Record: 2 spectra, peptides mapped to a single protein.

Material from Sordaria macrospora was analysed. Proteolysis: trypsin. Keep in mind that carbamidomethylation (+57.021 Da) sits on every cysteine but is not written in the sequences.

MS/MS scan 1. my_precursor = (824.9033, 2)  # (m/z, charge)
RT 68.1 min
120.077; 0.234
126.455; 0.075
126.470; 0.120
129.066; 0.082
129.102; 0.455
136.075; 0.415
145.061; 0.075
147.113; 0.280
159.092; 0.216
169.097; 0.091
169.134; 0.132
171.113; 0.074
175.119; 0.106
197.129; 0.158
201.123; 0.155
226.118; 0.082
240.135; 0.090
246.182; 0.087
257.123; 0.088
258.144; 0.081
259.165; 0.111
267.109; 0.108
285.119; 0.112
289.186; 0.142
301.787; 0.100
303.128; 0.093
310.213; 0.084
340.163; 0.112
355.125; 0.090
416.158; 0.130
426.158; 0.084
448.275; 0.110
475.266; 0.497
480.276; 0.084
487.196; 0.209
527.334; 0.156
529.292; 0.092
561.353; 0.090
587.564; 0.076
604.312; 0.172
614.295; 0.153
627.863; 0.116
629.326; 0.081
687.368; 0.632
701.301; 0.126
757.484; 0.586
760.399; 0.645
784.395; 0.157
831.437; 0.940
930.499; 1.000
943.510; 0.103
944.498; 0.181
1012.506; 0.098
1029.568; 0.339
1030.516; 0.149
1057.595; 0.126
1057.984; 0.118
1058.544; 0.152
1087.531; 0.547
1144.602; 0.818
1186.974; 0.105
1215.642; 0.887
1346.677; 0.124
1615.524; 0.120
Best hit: GSGTMADVVAGVEWAAK, near certain
Fragment annotation: 129.07: AG internal, 129.10: y(1)-H2O, 145.06: b(2), 147.11: y(1), 159.09: immonium W, 171.11: VA internal, 201.12: y(2)-NH3, 285.12: b(4)-H2O, 289.19: y(3), 303.13: b(4), 416.16: b(5)-H2O, 475.27: y(4), 487.20: b(6)-H2O, 604.31: y(5), 701.30: b(8)-H2O, 760.40: y(7), 831.44: y(8), 930.50: y(9), 1029.57: y(10), 1144.60: y(11), 1215.64: y(12), 1346.68: y(13)

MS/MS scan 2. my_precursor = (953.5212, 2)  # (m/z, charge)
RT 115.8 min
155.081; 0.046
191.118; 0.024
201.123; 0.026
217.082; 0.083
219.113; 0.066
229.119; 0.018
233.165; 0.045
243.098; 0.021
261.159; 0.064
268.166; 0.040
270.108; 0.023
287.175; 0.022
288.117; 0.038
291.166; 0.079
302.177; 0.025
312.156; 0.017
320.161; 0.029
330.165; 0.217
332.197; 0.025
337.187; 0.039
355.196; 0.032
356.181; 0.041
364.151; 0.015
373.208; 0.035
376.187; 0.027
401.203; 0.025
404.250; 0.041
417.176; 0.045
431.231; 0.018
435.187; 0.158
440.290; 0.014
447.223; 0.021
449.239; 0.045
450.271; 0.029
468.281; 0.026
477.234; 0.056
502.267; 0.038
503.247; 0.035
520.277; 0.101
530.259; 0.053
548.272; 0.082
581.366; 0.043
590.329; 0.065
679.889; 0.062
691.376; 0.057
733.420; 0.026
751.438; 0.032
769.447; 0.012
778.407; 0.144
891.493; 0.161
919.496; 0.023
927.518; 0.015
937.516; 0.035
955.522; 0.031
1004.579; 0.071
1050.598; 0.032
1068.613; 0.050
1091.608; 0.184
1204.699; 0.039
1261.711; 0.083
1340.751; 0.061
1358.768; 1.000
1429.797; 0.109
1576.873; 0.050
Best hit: TDIFAPGLSILSTWIGSK, near certain
Fragment annotation: 155.08: PG internal, 191.12: FA-CO internal, 201.12: LS internal, 217.08: b(2), 219.11: FA internal, 229.12: DI internal, 233.17: IF-CO internal, 261.16: IF internal, 268.17: PGL internal, 291.17: y(3), 312.16: b(3)-H2O, 330.17: b(3), 332.20: IFA internal, 355.20: PGLS internal, 376.19: DIF internal, 404.25: y(4), 447.22: DIFA internal, 449.24: a(4), 468.28: PGLSI internal, 477.23: b(4), 520.28: a(5), 530.26: b(5)-H2O, 548.27: b(5), 581.37: PGLSIL internal, 590.33: y(5), 679.89: y(13)(2+), 691.38: y(6), 778.41: y(7), 891.49: y(8), 1004.58: y(9), 1091.61: y(10), 1204.70: y(11), 1261.71: y(12), 1340.75: y(13)-H2O, 1358.77: y(13), 1429.80: y(14), 1576.87: y(15)

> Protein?
Uncharacterized protein (SMACR_01351, A0A8S8ZR45).

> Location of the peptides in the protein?
GSGTMADVVAGVEWAAK (253-269), TDIFAPGLSILSTWIGSK (361-378).

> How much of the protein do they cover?
The peptides cover 35 of the 532 residues, i.e. 7%.